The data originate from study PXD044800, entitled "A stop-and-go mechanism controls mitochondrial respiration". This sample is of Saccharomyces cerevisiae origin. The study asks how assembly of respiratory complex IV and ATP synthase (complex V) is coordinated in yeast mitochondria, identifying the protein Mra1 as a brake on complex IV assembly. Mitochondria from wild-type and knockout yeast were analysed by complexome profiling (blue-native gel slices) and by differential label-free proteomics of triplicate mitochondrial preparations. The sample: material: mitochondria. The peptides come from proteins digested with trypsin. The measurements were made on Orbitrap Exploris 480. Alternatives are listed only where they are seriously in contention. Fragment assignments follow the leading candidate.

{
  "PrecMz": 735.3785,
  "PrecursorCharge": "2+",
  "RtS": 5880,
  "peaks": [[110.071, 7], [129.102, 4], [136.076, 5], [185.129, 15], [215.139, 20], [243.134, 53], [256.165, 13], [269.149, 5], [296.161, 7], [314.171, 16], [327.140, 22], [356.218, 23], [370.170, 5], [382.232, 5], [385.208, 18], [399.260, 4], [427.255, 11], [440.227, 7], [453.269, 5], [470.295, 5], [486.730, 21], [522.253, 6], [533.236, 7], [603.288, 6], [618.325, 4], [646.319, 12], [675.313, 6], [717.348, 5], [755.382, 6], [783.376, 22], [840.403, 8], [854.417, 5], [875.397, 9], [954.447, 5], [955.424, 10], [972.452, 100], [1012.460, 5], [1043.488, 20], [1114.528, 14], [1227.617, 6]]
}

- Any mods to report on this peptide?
  No, nothing to report.

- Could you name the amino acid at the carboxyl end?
  N, asparagine.

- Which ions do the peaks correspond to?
  110.071 [H immonium] | 136.076 [Y immonium] | 185.129 [int(LA)] | 215.139 [a2] | 243.134 [b2] | 256.165 [int(LAA)] | 296.161 [int(ELA-H2O)] | 314.171 [int(ELA)] | 327.140 [y3] | 356.218 [b3] | 370.170 [int(PGSQ)] | 385.208 [int(ELAA)] | 399.260 [a4] | 427.255 [b4] | 440.227 [y4] | 486.730 [y9^2] | 522.253 [y10^2] | 533.236 [int(PGSQY)] | 603.288 [y5] | 646.319 [int(PGSQYL)] | 875.397 [y8] | 954.447 [y9-H2O] | 955.424 [y9-NH3] | 972.452 [y9] | 1043.488 [y10] | 1114.528 [y11] | 1227.617 [y12]

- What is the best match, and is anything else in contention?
  LELAAPGSQYLHGN
Assignment confidence: probable, 90%